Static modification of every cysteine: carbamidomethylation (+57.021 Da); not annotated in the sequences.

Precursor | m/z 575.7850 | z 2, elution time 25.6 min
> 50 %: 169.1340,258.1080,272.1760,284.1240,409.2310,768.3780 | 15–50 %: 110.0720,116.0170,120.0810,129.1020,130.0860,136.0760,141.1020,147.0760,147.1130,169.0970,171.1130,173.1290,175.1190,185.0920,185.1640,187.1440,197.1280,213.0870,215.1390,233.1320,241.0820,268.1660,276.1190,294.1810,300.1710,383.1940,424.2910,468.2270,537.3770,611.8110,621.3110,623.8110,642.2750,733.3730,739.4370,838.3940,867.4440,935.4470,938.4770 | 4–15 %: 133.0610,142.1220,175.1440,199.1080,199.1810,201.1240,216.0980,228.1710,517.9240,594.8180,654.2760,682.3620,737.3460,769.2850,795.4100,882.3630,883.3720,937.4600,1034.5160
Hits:
1) DPAVFPDPHR, 0.99
Chemical formula: C52H75N15O15
Calculated mass: 1149.5567 Da
Error: -1.1 ppm
Matched intensity: 32%
Backbone bonds with an ion: 6 of 9
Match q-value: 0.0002
From protein: Putative cytochrome P450 140 (cyp140, P9WPL9)
Position in protein: 351-360
Taxon: Mycobacterium tuberculosis
Measured neutral mass: 1149.555 Da
Order not shown by the fragments: D1-P2, P6-D7, P8-H9
Fragment matches:
  110.0720 Imm-H
  120.0810 Imm-F
  175.1190 y(1)
  185.0920 a(2)
  213.0870 b(2)
  268.1660 int(PAV)
  284.1240 b(3)
  383.1940 b(4)
  409.2310 y(3)
  621.3110 y(5)
  768.3780 y(6)
  867.4440 y(7)
  938.4770 y(8)

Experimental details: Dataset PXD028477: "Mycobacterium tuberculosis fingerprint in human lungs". The study's record names Homo sapiens and Mycobacterium tuberculosis H37Rv. The sample: material: exhaled breath condensate; extract: total protein, trypsin digest. The peptides come from proteins digested with trypsin. Tandem mass spectra were obtained on Q Exactive HF-X.